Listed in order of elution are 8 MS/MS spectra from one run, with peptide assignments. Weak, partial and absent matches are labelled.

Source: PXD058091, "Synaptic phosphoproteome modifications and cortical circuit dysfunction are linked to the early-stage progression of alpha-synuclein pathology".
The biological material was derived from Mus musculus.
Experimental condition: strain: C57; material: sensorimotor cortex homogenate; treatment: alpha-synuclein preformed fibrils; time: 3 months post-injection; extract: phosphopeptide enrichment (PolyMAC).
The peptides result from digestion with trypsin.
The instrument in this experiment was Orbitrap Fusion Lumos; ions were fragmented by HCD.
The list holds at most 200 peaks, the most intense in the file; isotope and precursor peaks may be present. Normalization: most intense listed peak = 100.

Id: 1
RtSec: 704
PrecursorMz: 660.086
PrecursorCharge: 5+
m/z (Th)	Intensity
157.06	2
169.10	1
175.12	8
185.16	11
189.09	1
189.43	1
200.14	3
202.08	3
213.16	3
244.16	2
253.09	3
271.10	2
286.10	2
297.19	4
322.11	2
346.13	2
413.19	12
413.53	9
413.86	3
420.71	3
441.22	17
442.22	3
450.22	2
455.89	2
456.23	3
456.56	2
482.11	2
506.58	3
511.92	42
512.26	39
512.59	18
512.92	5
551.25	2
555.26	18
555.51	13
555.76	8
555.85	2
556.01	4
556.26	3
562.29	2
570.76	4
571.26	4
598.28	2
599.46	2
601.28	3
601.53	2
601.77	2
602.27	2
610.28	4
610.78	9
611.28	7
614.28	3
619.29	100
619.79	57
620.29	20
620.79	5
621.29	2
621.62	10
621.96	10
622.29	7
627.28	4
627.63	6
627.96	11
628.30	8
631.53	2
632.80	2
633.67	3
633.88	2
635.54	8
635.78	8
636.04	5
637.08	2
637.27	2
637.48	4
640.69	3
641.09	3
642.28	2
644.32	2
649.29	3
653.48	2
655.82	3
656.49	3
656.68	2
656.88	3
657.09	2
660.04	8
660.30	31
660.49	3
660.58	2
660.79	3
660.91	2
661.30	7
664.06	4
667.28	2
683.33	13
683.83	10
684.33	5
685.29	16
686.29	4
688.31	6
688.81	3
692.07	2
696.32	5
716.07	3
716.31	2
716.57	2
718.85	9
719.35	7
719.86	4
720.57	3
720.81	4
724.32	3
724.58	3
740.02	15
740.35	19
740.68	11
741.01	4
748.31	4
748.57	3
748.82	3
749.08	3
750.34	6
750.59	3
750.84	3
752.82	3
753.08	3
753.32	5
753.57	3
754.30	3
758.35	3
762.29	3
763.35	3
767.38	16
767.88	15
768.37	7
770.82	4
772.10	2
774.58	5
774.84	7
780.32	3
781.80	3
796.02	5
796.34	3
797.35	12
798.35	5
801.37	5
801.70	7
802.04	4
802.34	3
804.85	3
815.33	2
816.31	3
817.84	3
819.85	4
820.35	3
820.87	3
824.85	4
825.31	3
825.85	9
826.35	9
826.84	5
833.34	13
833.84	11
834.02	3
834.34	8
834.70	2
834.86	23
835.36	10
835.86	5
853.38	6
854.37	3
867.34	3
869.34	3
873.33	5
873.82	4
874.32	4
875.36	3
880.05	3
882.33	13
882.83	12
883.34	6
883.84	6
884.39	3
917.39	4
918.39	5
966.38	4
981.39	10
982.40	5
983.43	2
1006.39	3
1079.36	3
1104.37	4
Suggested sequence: GGSSEELHDS[Phospho]PRDNSDPAKPGNERQDHER 60%; alternatively GGSS[Phospho]EELHDSPRDNSDPAKPGNERQDHER 20%
Marked peaks under the best match:
- 175.12: y1
- 441.22: y3
- 420.71: y6^2
- 570.76: y9^2
- 619.29: y10^2
- 413.19: y10^3
- 683.33: y11^2
- 455.89: y11^3
- 718.85: y12^2
- 767.38: y13^2
- 511.92: y13^3
- 740.02: y19^3
- 834.02: y21^3
- 637.27: y27^5
- 202.08: b3
- 797.35: b8
- 1079.36: b10
- 882.33: b16^2
- 966.38: b18^2
- 667.28: y5-NH3
- 610.28: y10-H2O^2
- 610.78: y10-NH3^2
- 271.10: b4-H2O
- 981.39: b10-H3PO4
- 816.31: b15-NH3^2
- 833.34: b16-H3PO4^2
- 873.33: b16-H2O^2
- 917.39: b18-H3PO4^2
- 656.49: prec-H2O^5
- 656.68: prec-NH3^5
- 824.85: prec^4
- 169.10: int. PA
- 200.14: int. AK
- 253.09: int. HD
- 297.19: int. PAK
- 346.13: int. SEE
- 685.29: int. PRDNSD
- 413.53: y10^3 M+1
- 413.86: y10^3 M+2
- 442.22: y3 M+1
- 512.26: y13^3 M+1
- 512.59: y13^3 M+2
- 512.92: y13^3 M+3
- 571.26: y9^2 M+1
- 611.28: y10-NH3^2 M+1
- 619.79: y10^2 M+1
- 620.29: y10^2 M+2
- 620.79: y10^2 M+3
- 637.48: y27^5 M+1
- 656.88: prec-NH3^5 M+1
- 657.09: prec-NH3^5 M+2
- 683.83: y11^2 M+1
- 686.29: int. PRDNSD M+1
- 719.35: y12^2 M+1
- 719.86: y12^2 M+2
- 740.35: y19^3 M+1
- 740.68: y19^3 M+2
- 741.01: y19^3 M+3
- 767.88: y13^2 M+1
- 768.37: y13^2 M+2
- 798.35: b8 M+1
- 833.84: b16-H3PO4^2 M+1
- 834.34: b16-H3PO4^2 M+2
- 882.83: b16^2 M+1
- 982.40: b10-H3PO4 M+1

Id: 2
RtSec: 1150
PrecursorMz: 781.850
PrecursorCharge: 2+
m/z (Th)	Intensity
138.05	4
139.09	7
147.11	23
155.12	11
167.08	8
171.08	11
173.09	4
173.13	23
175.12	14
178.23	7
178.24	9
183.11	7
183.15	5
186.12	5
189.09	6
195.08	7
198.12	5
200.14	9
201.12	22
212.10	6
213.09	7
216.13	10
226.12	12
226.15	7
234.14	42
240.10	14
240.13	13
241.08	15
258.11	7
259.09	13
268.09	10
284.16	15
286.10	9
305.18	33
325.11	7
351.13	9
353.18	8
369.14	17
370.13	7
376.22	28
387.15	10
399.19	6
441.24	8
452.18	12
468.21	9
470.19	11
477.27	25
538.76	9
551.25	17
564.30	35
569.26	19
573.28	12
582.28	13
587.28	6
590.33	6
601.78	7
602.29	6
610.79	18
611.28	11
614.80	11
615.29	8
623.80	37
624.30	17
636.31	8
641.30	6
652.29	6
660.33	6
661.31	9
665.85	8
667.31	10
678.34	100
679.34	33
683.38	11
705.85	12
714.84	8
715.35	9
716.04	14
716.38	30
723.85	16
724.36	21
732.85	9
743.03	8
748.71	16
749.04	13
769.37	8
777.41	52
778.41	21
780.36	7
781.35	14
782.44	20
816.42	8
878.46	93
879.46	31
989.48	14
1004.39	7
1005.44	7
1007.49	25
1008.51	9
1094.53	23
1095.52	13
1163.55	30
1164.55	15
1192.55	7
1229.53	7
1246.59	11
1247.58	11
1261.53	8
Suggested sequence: LSTS[Phospho]SETVNSTAASK 80%; alternatively LSTSS[Phospho]ETVNSTAASK 15%
Marked peaks under the best match:
- 147.11: y1
- 234.14: y2
- 305.18: y3
- 376.22: y4
- 477.27: y5
- 564.30: y6
- 678.34: y7
- 777.41: y8
- 878.46: y9
- 1007.49: y10
- 1094.53: y11
- 1261.53: y12
- 201.12: b2
- 216.13: y2-H2O
- 660.33: y7-H2O
- 661.31: y7-NH3
- 989.48: y10-H2O
- 538.76: y11-H2O^2
- 1163.55: y12-H3PO4
- 582.28: y12-H3PO4^2
- 183.11: b2-H2O
- 284.16: b3-H2O
- 173.13: a2
- 171.08: int. ST-H2O
- 173.09: int. TA
- 189.09: int. ST
- 879.46: y9 M+1
- 1164.55: y12-H3PO4 M+1

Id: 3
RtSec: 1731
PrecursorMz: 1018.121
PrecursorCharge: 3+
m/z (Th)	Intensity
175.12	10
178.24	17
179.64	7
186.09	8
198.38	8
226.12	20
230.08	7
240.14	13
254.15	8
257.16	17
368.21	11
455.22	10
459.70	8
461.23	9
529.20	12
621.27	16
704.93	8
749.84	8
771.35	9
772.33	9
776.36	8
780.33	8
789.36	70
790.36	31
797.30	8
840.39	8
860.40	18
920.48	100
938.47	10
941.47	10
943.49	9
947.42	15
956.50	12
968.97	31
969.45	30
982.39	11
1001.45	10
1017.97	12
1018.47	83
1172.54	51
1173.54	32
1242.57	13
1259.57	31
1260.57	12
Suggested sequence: KQSEPNSMDKNAGQVVS[Phospho]PQSAPAC[Carbamidomethyl]AENK 40%; alternatively KQS[Phospho]EPNSMDKNAGQVVSPQSAPAC[Carbamidomethyl]AENK 25%; alternatively KQSEPNS[Phospho]MDKNAGQVVSPQSAPAC[Carbamidomethyl]AENK 25%
Marked peaks under the best match:
- 461.23: y4
- 621.27: y5
- 789.36: y7
- 860.40: y8
- 947.42: y9
- 1172.54: y11
- 257.16: b2
- 771.35: b7
- 1259.57: b11
- 772.33: y7-NH3
- 240.14: b2-NH3
- 455.22: b4-H2O
- 749.84: b14-NH3^2
- 186.09: int. NA
- 226.12: int. PQ
- 790.36: y7 M+1
- 1173.54: y11 M+1
- 1260.57: b11 M+1

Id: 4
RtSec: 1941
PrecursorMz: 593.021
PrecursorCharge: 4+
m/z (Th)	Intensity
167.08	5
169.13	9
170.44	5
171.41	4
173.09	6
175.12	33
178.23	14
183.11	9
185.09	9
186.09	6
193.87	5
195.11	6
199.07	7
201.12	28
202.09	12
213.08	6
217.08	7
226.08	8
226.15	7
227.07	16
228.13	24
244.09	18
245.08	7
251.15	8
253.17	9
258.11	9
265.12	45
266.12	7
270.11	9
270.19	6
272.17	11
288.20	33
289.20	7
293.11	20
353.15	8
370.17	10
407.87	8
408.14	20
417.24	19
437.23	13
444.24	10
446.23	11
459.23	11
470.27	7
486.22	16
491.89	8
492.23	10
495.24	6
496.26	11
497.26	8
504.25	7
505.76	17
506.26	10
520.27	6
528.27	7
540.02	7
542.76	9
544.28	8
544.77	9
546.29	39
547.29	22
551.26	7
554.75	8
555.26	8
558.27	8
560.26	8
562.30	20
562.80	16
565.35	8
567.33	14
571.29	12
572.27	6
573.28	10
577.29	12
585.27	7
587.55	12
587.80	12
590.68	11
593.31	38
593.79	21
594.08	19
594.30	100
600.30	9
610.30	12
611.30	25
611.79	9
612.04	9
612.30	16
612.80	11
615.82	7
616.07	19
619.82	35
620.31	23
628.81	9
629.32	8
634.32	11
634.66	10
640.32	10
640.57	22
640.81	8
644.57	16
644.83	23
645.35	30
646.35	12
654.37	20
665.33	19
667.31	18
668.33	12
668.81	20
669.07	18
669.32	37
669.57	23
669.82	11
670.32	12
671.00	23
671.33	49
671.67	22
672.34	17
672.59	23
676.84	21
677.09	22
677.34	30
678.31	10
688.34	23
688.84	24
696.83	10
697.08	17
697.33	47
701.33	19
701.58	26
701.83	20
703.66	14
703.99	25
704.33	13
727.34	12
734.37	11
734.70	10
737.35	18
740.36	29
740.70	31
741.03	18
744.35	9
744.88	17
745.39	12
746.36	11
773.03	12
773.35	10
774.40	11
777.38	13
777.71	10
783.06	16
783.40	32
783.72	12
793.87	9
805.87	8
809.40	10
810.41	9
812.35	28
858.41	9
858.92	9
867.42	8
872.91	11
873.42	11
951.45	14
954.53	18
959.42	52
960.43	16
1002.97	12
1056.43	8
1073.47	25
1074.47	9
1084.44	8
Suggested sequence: DQQGQELKRDS[Phospho]ETEVEELR 50%; alternatively DQQGQELKRDSET[Phospho]EVEELR 40%
Marked peaks under the best match:
- 175.12: y1
- 288.20: y2
- 417.24: y3
- 546.29: y4
- 645.35: y5
- 774.40: y6
- 244.09: b2
- 270.19: y2-H2O
- 528.27: y4-H2O
- 858.41: y7-NH3
- 226.08: b2-H2O
- 227.07: b2-NH3
- 547.29: y4 M+1
- 646.35: y5 M+1

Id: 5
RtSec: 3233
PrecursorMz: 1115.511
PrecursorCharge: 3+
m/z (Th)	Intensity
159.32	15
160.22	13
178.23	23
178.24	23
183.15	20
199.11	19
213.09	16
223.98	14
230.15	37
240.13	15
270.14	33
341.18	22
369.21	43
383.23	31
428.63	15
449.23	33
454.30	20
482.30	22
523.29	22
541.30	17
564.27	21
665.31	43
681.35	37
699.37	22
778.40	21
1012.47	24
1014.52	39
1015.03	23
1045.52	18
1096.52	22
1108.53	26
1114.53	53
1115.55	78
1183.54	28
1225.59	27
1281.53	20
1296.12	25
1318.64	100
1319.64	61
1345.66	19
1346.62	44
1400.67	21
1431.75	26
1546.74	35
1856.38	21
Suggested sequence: ETTKVGT[Phospho]PTDIHS[Phospho]EKELPITNDITDSSQK 40%; alternatively ETTKVGT[Phospho]PT[Phospho]DIHSEKELPITNDITDSSQK 15%; alternatively ETT[Phospho]KVGTPTDIHS[Phospho]EKELPITNDITDSSQK 10%; alternatively ET[Phospho]TKVGTPTDIHS[Phospho]EKELPITNDITDSSQK 10%
Marked peaks under the best match:
- 449.23: y4
- 564.27: y5
- 665.31: y6
- 778.40: y7
- 1108.53: y10
- 1318.64: y12
- 1431.75: y13
- 1225.59: y22-H3PO4^2
- 213.09: b2-H2O
- 541.30: b5-H2O
- 699.37: b7-H3PO4
- 1319.64: y12 M+1

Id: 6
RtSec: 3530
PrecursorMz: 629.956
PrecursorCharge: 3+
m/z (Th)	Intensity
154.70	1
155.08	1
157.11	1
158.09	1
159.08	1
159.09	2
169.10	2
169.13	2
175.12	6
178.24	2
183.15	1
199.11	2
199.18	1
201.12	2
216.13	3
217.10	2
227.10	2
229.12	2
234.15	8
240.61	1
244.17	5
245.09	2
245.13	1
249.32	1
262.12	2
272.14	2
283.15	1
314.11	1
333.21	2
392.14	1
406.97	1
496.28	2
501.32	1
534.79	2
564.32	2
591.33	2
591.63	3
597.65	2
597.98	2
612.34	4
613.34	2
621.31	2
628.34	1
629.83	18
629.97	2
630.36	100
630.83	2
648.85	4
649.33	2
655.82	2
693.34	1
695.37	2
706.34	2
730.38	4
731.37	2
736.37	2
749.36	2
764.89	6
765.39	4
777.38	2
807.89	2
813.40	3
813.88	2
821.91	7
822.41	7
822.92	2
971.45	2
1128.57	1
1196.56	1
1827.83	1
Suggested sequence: FNS[Phospho]YDISRDTLYVSK 99%
Modified residues: phosphorylation on S3
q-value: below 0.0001
Marked peaks:
- 234.15: y2
- 333.21: y3
- 496.28: y4
- 534.79: y9^2
- 591.33: y10^2
- 648.85: y11^2
- 730.38: y12^2
- 813.88: y13^2
- 262.12: b2
- 216.13: y2-H2O
- 764.89: y13-H3PO4^2
- 821.91: y14-H3PO4^2
- 245.09: b2-NH3
- 765.39: y13-H3PO4^2 M+1
- 822.41: y14-H3PO4^2 M+1
- 822.92: y14-H3PO4^2 M+2

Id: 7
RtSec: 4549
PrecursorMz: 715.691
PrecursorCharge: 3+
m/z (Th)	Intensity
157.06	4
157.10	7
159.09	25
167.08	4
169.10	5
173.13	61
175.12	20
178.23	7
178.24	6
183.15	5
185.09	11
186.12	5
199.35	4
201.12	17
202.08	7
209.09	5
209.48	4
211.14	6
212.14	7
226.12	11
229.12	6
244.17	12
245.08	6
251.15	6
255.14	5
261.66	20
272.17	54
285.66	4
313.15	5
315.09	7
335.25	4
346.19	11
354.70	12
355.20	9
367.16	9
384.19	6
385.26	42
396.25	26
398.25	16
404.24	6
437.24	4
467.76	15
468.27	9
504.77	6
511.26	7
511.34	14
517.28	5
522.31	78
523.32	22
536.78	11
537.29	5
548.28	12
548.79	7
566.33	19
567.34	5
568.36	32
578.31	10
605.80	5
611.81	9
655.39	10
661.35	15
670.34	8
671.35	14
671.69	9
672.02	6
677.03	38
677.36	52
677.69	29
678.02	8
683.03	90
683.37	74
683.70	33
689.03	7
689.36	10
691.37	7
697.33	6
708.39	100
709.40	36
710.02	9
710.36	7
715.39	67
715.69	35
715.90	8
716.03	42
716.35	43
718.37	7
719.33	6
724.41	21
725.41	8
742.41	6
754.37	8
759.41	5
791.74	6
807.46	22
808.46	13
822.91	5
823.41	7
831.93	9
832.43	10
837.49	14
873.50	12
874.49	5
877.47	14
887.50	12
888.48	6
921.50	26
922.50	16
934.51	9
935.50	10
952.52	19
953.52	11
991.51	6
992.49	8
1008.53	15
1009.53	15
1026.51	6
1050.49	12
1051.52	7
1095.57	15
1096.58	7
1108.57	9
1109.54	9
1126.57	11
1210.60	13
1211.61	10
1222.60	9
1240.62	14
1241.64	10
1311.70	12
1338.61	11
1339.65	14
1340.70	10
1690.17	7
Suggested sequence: RLQLGSS[Phospho]LDSSNVWHLPR 90%; alternatively RLQLGS[Phospho]SLDSSNVWHLPR 5%
Modified residues: phosphorylation on S7
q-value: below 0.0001
Marked peaks under the best match:
- 175.12: y1
- 272.17: y2
- 385.26: y3
- 522.31: y4
- 261.66: y4^2
- 708.39: y5
- 354.70: y5^2
- 807.46: y6
- 404.24: y6^2
- 921.50: y7
- 1008.53: y8
- 504.77: y8^2
- 1095.57: y9
- 548.28: y9^2
- 1210.60: y10
- 605.80: y10^2
- 398.25: b3
- 511.34: b4
- 568.36: b5
- 655.39: b6
- 1050.49: b9
- 1338.61: b12
- 719.33: b13^2
- 255.14: y2-NH3
- 691.37: y5-NH3
- 346.19: y5-NH3^2
- 991.51: y8-NH3
- 724.41: b7-H3PO4
- 837.49: b8-H3PO4
- 952.52: b9-H3PO4
- 1126.57: b11-H3PO4
- 1240.62: b12-H3PO4
- 670.34: b13-H3PO4^2
- 831.93: b15-H3PO4^2
- 683.03: prec-H3PO4^3
- 710.02: prec-NH3^3
- 715.69: prec^3
- 183.15: int. LP-CO
- 201.12: int. LD-CO
- 202.08: int. SN
- 211.14: int. LP
- 229.12: int. LD
- 251.15: int. HL
- 159.09: immonium W
- 355.20: y5^2 M+1
- 523.32: y4 M+1
- 683.37: prec-H3PO4^3 M+1
- 683.70: prec-H3PO4^3 M+2
- 709.40: y5 M+1
- 710.36: prec-NH3^3 M+1
- 716.03: prec^3 M+1
- 725.41: b7-H3PO4 M+1
- 808.46: y6 M+1
- 832.43: b15-H3PO4^2 M+1
- 922.50: y7 M+1
- 953.52: b9-H3PO4 M+1
- 1009.53: y8 M+1
- 1096.58: y9 M+1
- 1211.61: y10 M+1
- 1241.64: b12-H3PO4 M+1

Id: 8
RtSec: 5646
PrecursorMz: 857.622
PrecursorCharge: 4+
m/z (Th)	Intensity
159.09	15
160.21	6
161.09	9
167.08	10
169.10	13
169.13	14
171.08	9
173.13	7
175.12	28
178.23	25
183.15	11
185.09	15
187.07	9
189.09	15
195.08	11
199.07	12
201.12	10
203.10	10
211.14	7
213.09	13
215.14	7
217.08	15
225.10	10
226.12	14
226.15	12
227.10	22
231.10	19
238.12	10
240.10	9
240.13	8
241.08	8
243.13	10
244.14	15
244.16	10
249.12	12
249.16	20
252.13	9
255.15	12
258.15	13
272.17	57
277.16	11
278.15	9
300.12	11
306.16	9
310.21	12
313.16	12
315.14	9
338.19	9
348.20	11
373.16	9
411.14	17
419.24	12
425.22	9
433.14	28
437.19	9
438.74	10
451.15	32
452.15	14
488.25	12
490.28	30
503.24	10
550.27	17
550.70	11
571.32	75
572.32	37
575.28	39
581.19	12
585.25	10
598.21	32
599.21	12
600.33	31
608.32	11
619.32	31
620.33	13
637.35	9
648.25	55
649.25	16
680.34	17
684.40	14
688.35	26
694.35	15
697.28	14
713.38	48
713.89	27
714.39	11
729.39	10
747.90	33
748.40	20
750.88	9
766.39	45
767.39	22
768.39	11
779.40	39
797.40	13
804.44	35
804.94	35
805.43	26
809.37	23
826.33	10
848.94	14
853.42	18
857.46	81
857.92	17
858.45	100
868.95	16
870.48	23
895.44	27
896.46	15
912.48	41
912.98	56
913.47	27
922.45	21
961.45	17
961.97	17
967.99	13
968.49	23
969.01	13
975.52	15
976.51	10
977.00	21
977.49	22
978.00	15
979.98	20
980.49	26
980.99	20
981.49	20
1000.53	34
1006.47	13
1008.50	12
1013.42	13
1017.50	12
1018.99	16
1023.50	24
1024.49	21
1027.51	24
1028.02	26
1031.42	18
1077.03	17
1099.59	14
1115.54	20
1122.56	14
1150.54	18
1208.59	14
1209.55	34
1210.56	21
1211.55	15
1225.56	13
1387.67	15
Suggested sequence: STEES[Phospho]LSEDAFTESELS[Phospho]PIREELLSSEPR 60%; alternatively STEESLS[Phospho]EDAFTESELS[Phospho]PIREELLSSEPR 20%; alternatively ST[Phospho]EESLSEDAFTESELS[Phospho]PIREELLSSEPR 5%; alternatively S[Phospho]TEESLSEDAFTESELS[Phospho]PIREELLSSEPR 5%
Marked peaks under the best match:
- 175.12: y1
- 272.17: y2
- 488.25: y4
- 575.28: y5
- 688.35: y6
- 608.32: y10^2
- 713.38: y12^2
- 853.42: y14^2
- 189.09: b2
- 255.15: y2-NH3
- 912.48: y8-H2O
- 747.90: y13-H3PO4^2
- 804.44: y14-H3PO4^2
- 868.95: y15-H3PO4^2
- 977.00: y17-H3PO4^2
- 1027.51: y18-H3PO4^2
- 171.08: b2-H2O
- 300.12: b3-H2O
- 1031.42: b10-H3PO4
- 161.09: a2
- 713.89: y12^2 M+1
- 714.39: y12^2 M+2
- 748.40: y13-H3PO4^2 M+1
- 804.94: y14-H3PO4^2 M+1
- 977.49: y17-H3PO4^2 M+1
- 978.00: y17-H3PO4^2 M+2